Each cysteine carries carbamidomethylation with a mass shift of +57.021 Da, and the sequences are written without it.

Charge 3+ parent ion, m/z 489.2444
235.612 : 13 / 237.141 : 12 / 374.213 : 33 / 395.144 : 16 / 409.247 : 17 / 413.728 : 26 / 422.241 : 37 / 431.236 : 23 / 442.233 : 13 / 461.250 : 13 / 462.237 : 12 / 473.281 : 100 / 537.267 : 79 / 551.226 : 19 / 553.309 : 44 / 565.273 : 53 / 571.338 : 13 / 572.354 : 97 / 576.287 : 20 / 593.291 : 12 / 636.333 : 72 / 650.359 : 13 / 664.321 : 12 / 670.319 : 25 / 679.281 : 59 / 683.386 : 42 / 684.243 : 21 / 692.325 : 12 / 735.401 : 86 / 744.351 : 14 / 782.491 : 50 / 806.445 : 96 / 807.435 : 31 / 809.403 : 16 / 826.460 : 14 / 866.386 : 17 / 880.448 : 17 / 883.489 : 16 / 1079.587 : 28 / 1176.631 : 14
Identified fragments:
| m/z | ion |
|---|---|
| 374.213 | y3 |
| 473.281 | y4 |
| 237.141 | y4++ |
| 572.354 | y5 |
| 782.491 | y7 |
| 1079.587 | y9 |
| 1176.631 | y10 |
| 684.243 | b6 |
Candidate: DSSPHCPLVVQAR (prob. 99%)
Molecular formula: C61H100N20O20S
Calculated mass: 1464.7143 Da
Precursor error: -2.0 ppm
Explained intensity: 27%
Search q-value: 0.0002
Source protein: ADAMTS-like protein 4 (ADAMTSL4, Q6UY14)
Species: Homo sapiens

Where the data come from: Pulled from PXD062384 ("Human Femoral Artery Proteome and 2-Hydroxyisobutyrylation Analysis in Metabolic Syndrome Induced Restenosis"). Taxonomy: Homo sapiens. Protein digestion was performed with trypsin. The experiment used timsTOF Pro as its mass spectrometer. The peak lists were processed by MaxQuant, which moves fragments of known charge to their 1+ m/z.